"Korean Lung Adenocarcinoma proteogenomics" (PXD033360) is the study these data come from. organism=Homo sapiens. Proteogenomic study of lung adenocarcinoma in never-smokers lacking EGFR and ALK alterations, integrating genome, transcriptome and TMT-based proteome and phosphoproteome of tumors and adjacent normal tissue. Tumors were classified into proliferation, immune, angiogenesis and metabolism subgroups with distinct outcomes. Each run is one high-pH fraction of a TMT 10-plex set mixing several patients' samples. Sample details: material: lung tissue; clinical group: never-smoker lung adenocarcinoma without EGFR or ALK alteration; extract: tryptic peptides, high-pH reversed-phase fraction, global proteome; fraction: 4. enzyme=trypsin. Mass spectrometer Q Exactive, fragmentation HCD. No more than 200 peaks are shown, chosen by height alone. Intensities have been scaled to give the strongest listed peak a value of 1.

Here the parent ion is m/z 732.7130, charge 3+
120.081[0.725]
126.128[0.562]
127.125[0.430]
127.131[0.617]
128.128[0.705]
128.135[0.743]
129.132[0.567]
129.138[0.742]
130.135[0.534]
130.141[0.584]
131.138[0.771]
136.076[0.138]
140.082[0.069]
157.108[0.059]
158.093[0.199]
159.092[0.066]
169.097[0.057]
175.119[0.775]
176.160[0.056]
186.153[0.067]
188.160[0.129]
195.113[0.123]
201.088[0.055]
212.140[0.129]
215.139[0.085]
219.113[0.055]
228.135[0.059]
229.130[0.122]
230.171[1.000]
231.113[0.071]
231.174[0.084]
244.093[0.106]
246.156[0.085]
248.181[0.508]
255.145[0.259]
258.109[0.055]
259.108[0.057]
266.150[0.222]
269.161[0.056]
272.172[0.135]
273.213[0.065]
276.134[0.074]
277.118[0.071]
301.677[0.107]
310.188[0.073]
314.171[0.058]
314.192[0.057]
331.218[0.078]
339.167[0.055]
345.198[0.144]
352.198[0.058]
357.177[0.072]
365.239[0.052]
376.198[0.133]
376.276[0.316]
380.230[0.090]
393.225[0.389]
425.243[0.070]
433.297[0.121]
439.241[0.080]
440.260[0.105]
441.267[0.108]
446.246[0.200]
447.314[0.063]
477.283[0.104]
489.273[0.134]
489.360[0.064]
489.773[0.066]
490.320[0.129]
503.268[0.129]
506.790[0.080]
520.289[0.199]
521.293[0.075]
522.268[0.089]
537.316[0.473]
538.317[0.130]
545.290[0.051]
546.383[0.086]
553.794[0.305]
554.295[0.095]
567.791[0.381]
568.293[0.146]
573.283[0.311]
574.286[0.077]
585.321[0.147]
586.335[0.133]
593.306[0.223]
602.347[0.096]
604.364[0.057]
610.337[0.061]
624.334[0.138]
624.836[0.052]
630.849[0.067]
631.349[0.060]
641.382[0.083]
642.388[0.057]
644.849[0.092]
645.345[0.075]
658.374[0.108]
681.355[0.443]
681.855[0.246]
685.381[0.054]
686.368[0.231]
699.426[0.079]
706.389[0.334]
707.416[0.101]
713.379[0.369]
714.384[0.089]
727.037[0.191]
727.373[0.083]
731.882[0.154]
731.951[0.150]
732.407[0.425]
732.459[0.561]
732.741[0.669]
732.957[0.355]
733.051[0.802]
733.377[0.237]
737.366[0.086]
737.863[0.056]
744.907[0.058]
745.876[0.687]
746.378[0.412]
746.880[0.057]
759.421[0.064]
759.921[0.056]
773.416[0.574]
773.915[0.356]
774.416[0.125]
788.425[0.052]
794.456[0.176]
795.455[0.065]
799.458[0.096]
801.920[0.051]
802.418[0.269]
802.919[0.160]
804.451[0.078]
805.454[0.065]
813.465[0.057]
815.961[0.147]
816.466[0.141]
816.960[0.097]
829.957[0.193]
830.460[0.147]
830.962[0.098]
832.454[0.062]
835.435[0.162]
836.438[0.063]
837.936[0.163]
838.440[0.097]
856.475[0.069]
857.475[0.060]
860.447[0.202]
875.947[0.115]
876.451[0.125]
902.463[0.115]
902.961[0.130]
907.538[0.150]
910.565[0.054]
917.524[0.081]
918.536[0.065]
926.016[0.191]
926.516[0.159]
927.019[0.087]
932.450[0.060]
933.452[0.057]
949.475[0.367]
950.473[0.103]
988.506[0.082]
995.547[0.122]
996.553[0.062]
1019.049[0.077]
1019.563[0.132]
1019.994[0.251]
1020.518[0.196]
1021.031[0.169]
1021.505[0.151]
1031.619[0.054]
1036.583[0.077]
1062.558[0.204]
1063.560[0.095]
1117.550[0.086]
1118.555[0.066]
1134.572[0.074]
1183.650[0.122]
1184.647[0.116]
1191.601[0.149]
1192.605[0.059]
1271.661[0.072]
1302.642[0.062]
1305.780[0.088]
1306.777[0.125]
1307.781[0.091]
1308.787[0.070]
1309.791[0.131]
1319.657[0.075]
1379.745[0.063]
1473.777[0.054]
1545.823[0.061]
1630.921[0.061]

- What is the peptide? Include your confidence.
  - [+229.1629]-TDRQFQELNELAEFAR (almost certain, 99%)

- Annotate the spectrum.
  imm. F	120.081
reporter	126.128
reporter	127.125
reporter	127.131
reporter	128.128
reporter	128.135
reporter	129.132
reporter	129.138
reporter	130.135
reporter	130.141
reporter	131.138
y1-H2O	157.108
y1-NH3	158.093
y1	175.119
internal-AE	201.088
internal-FA	219.113
internal-LN	228.135
y2-NH3	229.130
tag ion	230.171
tag ion isotope	231.174
internal-NE	244.093
y2	246.156
internal-QE	258.109
internal-EF-H2O	259.108
internal-QF	276.134
internal-EF	277.118
b3^2+	301.677
internal-ELA	314.171
b1	331.218
internal-ELN-H2O	339.167
internal-ELN	357.177
y3-NH3	376.198
y3	393.225
b5^2+	439.241
b2	446.246
b6^2+	503.268
y4	522.268
b7^2+	567.791
b7^2+ isotope	568.293
b3-NH3	585.321
y5	593.306
b3	602.347
b8^2+	624.334
b8^2+ isotope	624.836
b9^2+	681.355
b9^2+ isotope	681.855
y6	706.389
b4-NH3	713.379
b4-NH3 isotope	714.384
parent-NH3^3+	727.037
parent-NH3^3+ isotope	727.373
b10-NH3^2+	737.366
b10-NH3^2+ isotope	737.863
b10^2+	745.876
b10^2+ isotope	746.378
b10^2+ 2nd isotope	746.880
b11^2+	802.418
b11^2+ isotope	802.919
y7	835.435
y7 isotope	836.438
b12^2+	837.936
b12^2+ isotope	838.440
b5-NH3	860.447
y14^2+	875.947
y14^2+ isotope	876.451
b13^2+	902.463
b13^2+ isotope	902.961
y8-NH3	932.450
y8-NH3 isotope	933.452
y8	949.475
y8 isotope	950.473
b6-NH3	988.506
y9	1062.558
y9 isotope	1063.560
b7-NH3	1117.550
b7-NH3 isotope	1118.555
b7	1134.572
y10	1191.601
y10 isotope	1192.605
y11-NH3	1302.642
y11	1319.657

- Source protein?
  Calcium release-activated calcium channel protein 1 (ORAI1, Q96D31), residues 266 to 281.